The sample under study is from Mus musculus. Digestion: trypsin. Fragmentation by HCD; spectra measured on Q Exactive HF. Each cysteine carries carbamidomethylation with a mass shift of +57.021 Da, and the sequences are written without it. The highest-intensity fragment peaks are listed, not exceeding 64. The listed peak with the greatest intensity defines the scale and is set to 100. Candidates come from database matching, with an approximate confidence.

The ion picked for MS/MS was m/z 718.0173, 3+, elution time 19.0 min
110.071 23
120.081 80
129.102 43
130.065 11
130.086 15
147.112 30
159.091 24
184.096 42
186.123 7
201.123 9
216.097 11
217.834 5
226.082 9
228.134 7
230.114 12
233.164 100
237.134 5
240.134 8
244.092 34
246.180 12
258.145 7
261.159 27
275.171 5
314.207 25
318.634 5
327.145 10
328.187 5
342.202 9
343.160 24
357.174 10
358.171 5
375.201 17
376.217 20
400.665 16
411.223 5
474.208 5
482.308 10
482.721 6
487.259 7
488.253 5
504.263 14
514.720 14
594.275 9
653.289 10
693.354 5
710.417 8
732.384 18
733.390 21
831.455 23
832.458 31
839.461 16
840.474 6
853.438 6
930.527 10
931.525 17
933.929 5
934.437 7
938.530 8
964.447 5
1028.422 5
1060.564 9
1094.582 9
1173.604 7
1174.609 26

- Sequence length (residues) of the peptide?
  Number of residues: 16.

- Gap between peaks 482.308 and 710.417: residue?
  Spacing 228.109 -> lysine (K) with succinylation, residue mass 228.111.

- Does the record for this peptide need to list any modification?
  Yes, this peptide carries oxidation on M6 and succinylation on K12.

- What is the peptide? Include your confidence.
  KEEEHM[Oxidation]IDWVEK[Succinyl]HVVK (very high)

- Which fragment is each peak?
  imm. H at 110.07; y1-H2O at 129.10; y1-NH3 at 130.09; y1 at 147.11; imm. W at 159.09; b2-H2O at 240.13; y2 at 246.18; b2 at 258.15; b5-NH3(2+) at 318.63; b5(2+) at 327.15; b6(2+) at 400.67; y4 at 482.31; b8(2+) at 514.72; b5 at 653.29; y5 at 710.42; y6 at 839.46; y7 at 938.53

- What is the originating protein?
  ATP synthase peripheral stalk subunit b, mitochondrial (Atp5pb, Q9CQQ7), residues 210 to 225.

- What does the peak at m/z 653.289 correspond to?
  That's b5 at m/z 653.289, in other words the first 5 residues (KEEEH), charge 1+.